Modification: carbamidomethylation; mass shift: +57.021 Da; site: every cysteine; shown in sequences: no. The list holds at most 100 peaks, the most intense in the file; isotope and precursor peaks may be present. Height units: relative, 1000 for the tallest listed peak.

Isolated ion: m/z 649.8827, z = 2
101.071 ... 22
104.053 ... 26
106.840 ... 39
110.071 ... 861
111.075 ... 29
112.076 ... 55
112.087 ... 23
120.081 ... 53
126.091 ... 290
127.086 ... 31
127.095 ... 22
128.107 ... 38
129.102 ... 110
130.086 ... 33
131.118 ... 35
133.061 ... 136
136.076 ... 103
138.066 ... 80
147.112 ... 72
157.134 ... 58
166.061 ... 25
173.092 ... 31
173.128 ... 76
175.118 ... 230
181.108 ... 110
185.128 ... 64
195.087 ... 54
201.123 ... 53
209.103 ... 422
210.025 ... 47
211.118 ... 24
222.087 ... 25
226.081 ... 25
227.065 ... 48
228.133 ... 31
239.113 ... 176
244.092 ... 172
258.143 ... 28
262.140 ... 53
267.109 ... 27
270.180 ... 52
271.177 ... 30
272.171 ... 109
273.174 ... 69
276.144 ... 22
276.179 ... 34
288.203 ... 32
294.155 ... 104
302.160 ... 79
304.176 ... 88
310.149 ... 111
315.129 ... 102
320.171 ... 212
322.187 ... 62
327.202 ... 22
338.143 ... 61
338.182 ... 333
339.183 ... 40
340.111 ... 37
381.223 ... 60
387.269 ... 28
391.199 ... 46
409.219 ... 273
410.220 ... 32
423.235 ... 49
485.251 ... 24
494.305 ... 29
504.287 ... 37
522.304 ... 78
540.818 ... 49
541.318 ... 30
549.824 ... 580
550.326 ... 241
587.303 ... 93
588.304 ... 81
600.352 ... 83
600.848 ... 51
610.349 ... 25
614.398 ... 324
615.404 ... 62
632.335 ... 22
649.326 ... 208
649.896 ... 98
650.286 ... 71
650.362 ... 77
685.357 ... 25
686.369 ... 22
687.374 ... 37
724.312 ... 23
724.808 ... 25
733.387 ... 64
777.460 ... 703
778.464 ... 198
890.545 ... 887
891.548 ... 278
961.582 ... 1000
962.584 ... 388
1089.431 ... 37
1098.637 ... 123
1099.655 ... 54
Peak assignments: 175.118 (y1), 288.203 (y2), 387.269 (y3), 614.398 (y5), 777.460 (y6), 890.545 (y7), 961.582 (y8), 1098.637 (y9), 549.824 (y9(2+)), 600.352 (y10(2+)), 201.123 (b2), 338.182 (b3), 409.219 (b4), 522.304 (b5), 685.357 (b6), 271.177 (y2-17), 320.171 (b3-18), 504.287 (b5-18), 173.128 (a2), 381.223 (a4), 494.305 (a5), 157.134 (internal-AL-28), 181.108 (internal-HA-28), 185.128 (internal-AL), 209.103 (internal-HA), 211.118 (internal-TH-28), 228.133 (internal-GK[Acetyl]), 239.113 (internal-TH), 270.180 (internal-K[Acetyl]V), 310.149 (internal-THA), 322.187 (internal-HAL), 327.202 (internal-GK[Acetyl]V), 391.199 (internal-YGK[Acetyl]), 423.235 (internal-THAL), 485.251 (internal-HALY), 110.071 (imm H), 112.087 (imm R-17), 126.091 (imm K(ac)-17), 136.076 (imm Y), 111.075 (imm H isotope), 127.095 (imm K(ac)-17 isotope), 339.183 (b3 isotope), 410.220 (b4 isotope), 550.326 (y9(2+) isotope), 615.404 (y5 isotope), 778.464 (y6 isotope), 891.548 (y7 isotope), 962.584 (y8 isotope)
Potential peptides:
1. VTHALYGK[Acetyl]VIR - 99%
Mods: acetylation on K8
Molecular formula: C60H99N17O15
Monoisotopic mass: 1297.7507 Da
Error: +0.1 ppm
Intensity explained: 75%
Measured neutral mass: 1297.751 Da
Stretches of unproven order: G7-K8

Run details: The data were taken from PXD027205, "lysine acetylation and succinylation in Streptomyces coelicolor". Species sampled: Streptomyces coelicolor. The sample: strain: M145; material: mycelium cells; medium: TSB with 50 mM glucose; time: log phase, 2 days. The protease here was trypsin. Tandem mass spectra were obtained on Q Exactive HF-X by means of HCD fragmentation.